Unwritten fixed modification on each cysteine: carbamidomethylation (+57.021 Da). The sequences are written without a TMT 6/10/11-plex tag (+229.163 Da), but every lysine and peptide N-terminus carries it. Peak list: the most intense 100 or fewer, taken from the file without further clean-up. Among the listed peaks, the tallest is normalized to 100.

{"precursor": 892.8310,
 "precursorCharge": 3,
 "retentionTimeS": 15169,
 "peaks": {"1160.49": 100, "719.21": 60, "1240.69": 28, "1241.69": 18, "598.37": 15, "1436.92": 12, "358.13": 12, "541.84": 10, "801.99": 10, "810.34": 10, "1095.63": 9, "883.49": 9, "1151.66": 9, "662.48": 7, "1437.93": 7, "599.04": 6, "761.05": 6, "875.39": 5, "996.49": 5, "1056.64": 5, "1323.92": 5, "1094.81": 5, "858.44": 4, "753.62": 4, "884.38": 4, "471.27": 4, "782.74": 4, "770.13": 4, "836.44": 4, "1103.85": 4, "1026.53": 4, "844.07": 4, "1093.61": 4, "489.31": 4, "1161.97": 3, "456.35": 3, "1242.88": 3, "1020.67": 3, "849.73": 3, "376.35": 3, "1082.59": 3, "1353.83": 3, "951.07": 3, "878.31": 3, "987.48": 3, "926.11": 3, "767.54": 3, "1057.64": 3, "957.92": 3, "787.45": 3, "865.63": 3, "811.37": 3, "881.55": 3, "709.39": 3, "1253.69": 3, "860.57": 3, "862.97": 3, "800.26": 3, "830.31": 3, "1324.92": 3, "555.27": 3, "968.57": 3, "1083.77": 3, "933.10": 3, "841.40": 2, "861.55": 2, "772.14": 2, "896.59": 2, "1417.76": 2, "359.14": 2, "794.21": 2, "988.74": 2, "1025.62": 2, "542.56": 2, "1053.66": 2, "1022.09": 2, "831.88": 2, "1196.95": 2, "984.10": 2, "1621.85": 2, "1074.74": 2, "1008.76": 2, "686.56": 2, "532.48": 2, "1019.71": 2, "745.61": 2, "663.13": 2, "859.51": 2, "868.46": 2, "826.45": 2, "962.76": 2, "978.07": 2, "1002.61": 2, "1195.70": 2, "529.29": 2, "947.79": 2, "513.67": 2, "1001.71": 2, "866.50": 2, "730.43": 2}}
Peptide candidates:
1) IIPTLEEGLQLPSPTATSQLPLE | 0.90
PTMs: only the fixed ones | Molecular formula: C118[13C]4H203N26[15N]O39 | Monoisotopic mass: 2675.4836 Da | Mass error: -4.6 ppm | Explained intensity: 57% | Bonds covered: 13 of 22 | Precursor neutral mass: 2675.471 Da
Identified fragments: 358.13 y3, 471.27 y4, 686.56 y6, 787.45 y7, 858.44 y8, 1056.64 y10, 1240.69 y12, 1353.83 y13, 456.35 b2, 896.59 b6, 1025.62 b7, 1082.59 b8, 541.84 b8++, 1195.70 b9, 598.37 b9++, 1323.92 b10, 1436.92 b11, 719.21 b11++, 1160.49 b20++, 801.99 b13-H2O++, 359.14 y3 isotope, 1057.64 y10 isotope, 1083.77 b8 isotope, 1241.69 y12 isotope, 1324.92 b10 isotope, 1437.93 b11 isotope

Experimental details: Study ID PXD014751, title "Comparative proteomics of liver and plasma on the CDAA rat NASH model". Origin (species): Rattus norvegicus. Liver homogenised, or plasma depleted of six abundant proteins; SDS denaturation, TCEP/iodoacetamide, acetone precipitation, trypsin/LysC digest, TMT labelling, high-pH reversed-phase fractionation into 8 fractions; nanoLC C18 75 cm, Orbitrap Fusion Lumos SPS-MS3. Sample conditions: strain: Han Wistar (RjHan:WI); time: 12 weeks on diet; diet: CDAA and CSAA animals mixed in one TMT plex. Cleavage enzyme: trypsin. Instrument = Orbitrap Fusion Lumos; fragmentation = CID. Fragment tolerance: 0.5 m/z.